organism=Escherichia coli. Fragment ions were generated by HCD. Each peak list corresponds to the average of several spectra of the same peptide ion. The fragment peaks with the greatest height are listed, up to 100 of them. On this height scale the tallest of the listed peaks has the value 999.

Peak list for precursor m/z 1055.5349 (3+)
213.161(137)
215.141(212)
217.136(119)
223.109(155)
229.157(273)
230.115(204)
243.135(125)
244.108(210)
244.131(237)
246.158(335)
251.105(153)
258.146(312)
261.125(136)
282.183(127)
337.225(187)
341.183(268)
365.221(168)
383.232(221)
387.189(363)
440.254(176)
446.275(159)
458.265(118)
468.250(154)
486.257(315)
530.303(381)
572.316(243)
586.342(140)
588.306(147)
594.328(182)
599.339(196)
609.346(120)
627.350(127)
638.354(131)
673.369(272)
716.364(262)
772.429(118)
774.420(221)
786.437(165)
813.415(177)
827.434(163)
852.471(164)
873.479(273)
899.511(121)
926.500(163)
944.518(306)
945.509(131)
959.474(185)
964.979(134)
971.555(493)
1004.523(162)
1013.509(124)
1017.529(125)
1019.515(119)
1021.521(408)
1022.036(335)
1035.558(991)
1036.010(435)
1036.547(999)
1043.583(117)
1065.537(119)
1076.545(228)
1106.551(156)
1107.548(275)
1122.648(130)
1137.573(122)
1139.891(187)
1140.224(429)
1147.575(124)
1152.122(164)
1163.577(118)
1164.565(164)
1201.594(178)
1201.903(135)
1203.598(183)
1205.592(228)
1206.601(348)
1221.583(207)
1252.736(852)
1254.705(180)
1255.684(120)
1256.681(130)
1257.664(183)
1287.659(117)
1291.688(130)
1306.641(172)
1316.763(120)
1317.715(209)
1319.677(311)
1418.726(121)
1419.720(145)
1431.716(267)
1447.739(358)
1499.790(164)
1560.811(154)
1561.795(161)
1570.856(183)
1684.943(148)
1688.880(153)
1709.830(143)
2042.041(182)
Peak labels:
387.189  b4
246.158  y2
486.257  b5
258.146  b3
599.339  b6
446.275  y4
1106.551  y19-NH3 2+
468.250  b5-H2O
638.354  y11 2+
458.265  a5
Peptide: SGIEVLSSYQPQQQLQCLAMLIQC(+57.02)SLAR
Match probability: 0.90
Close rivals: none
Chemical formula: C135H226N38O43S3; Calculated mass: 3163.5828 Da; Explained intensity: 10%; Bonds covered: 7 of 27; Species: Escherichia coli